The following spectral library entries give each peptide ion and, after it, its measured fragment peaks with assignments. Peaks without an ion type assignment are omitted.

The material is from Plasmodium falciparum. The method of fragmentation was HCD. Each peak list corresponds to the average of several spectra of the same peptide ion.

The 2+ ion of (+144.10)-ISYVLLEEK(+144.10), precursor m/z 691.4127
136.076  23 <immonium Y>
145.109  38 <tag ion>
223.108  21 <internal-SY-CO>
230.198  9 <a1>
251.102  7 <internal-SY>
258.193  15 <b1>
291.215  95 <y1>
327.214  7 <b2-H2O>
345.225  9 <b2>
350.170  5 <internal-SYV>
402.247  63 <y2-H2O>
420.257  76 <y2>
480.294  54 <a3>
490.278  43 <b3-H2O>
508.289  73 <b3>
531.289  45 <y3-H2O>
549.300  80 <y3>
579.362  31 <a4>
607.357  100 <b4>
644.370  4 <y4-H2O>
662.384  99 <y4>
682.407  11 <parent-H2O++>
720.441  36 <b5>
757.455  6 <y5-H2O>
775.468  84 <y5>
833.525  9 <b6>
874.535  32 <y6>
1037.598  6 <y7>
1124.632  11 <y8>
Est. probability: 99%

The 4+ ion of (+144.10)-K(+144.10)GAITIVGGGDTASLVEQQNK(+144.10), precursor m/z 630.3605
129.065  16 <internal-GA>
145.107  35 <tag ion>
173.128  13 <internal-SL-CO>
199.070  10 <internal-DT-H2O>
201.123  22 <internal-SL>
217.081  11 <internal-DT>
229.118  14 <internal-VE>
230.076  10 <internal-GGD>
273.185  9 <b3++>
287.098  23 <internal-GGGD>
291.214  88 <y1>
329.727  13 <b4++>
371.246  37 <b5-H2O++>
380.251  71 <b5++>
386.167  14 <internal-EQQ>
388.231  20 <y2-NH3>
405.257  91 <y2>
427.788  26 <b6-H2O++>
436.793  100 <b6++>
486.328  64 <b7++>
514.839  35 <b8++>
515.304  14 <y3-H2O>
516.289  50 <y3-NH3>
533.315  35 <y3>
543.349  28 <b9++>
545.365  16 <b3>
571.860  26 <b10++>
643.364  13 <y4-H2O>
644.348  47 <y4-NH3>
658.451  24 <b4>
661.375  34 <y4>
670.892  67 <b12-H2O++>
679.898  49 <b12++>
706.411  18 <b13-H2O++>
715.415  16 <b13++>
741.487  33 <b5-H2O>
749.927  84 <b14-H2O++>
758.932  23 <b14++>
759.499  26 <b5>
772.407  23 <y5-H2O>
773.396  19 <y5-NH3>
790.418  73 <y5>
854.570  16 <b6-H2O>
872.581  40 <b6>
889.487  36 <y6>
971.650  35 <b7>
1028.672  8 <b8>
Est. probability: 99%

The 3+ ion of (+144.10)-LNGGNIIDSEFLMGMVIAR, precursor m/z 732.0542
145.108  32 <tag ion>
175.119  56 <y1>
246.157  25 <y2>
359.242  19 <y3>
458.311  18 <y4>
589.352  16 <y5>
646.373  92 <y6>
713.411  100 <b6>
777.414  67 <y7>
826.495  22 <b7>
890.499  28 <y8>
941.522  19 <b8>
1028.554  8 <b9>
1037.569  21 <y9>
1139.588  9 <b10-H2O>
1157.598  16 <b10>
Est. probability: 99%

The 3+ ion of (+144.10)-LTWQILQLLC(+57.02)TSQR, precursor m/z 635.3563
101.071  12 <immonium Q>
133.043  8 <immonium C(cam)>
145.109  12 <tag ion>
159.092  9 <immonium W>
175.119  28 <y1>
242.151  16 <internal-QI>
258.195  8 <b1>
359.242  10 <b2>
390.211  11 <y3>
491.259  21 <y4>
517.328  7 <a3>
545.323  17 <b3>
645.385  11 <a4>
651.290  59 <y5>
673.381  100 <b4>
764.374  55 <y6>
786.466  63 <b5>
877.458  42 <y7>
899.548  16 <b6>
988.494  12 <y8-NH3>
1005.518  33 <y8>
1027.610  11 <b7>
1118.601  11 <y9>
Est. probability: 99%